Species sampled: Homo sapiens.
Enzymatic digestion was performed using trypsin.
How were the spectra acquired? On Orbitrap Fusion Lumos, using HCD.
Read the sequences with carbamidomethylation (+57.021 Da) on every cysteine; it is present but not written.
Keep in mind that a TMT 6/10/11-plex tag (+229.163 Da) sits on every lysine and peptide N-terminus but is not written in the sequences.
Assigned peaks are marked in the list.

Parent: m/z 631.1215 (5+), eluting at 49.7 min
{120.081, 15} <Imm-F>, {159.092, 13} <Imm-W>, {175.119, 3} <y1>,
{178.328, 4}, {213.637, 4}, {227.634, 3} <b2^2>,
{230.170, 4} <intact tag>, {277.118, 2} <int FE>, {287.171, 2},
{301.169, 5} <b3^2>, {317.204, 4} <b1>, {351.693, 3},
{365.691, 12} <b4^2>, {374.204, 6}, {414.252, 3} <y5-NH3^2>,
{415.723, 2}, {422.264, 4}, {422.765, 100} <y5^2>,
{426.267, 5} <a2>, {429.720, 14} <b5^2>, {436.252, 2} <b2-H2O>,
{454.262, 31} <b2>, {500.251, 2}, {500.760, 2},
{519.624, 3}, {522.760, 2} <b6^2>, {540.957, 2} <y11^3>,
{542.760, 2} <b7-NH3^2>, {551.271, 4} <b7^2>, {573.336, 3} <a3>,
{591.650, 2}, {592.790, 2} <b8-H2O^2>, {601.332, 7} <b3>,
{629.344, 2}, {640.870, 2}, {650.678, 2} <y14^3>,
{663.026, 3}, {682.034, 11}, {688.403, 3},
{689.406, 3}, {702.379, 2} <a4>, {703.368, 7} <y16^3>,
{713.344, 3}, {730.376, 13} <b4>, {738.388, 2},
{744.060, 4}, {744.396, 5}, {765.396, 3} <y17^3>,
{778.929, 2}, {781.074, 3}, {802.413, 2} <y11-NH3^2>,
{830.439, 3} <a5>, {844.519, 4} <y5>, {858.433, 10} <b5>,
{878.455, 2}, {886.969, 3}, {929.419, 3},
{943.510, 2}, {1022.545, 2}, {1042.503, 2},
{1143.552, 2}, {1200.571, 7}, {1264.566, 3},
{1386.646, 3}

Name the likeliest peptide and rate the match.
SHFEQWGTLTDCVVM[Oxidation]RDPNTKR
Certainty: 0.99

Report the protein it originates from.
Heterogeneous nuclear ribonucleoprotein A1 (HNRNPA1, P09651), residues 32 to 53; the same sequence is also encoded elsewhere (other genes: 2).

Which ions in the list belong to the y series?
y1, y5, y11, y14, y16 and y17.